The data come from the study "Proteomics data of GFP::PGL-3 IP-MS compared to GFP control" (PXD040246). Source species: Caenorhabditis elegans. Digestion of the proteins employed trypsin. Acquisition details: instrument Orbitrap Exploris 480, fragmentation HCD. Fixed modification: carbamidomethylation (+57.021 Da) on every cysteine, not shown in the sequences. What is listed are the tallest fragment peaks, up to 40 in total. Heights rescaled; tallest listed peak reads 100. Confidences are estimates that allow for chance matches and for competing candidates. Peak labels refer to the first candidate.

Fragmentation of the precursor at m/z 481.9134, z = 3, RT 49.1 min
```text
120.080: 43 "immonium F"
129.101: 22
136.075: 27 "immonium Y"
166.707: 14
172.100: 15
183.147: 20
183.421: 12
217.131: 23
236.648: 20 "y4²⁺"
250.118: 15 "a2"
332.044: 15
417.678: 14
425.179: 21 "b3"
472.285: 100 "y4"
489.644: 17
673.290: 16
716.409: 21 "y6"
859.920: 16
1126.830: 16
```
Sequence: NYFTTTPFPISR
Confidence: 90%
Monoisotopic mass: 1442.7194 Da; Error: -0.7 ppm; Matched intensity: 55%; Backbone bonds with an ion: 3 of 11; Source protein: PUM-HD domain-containing protein (puf-9, Q23191); Residues: 71-82; Organism: Caenorhabditis elegans; Stretches of unproven order: N1-F3, P7-F8, P9-R12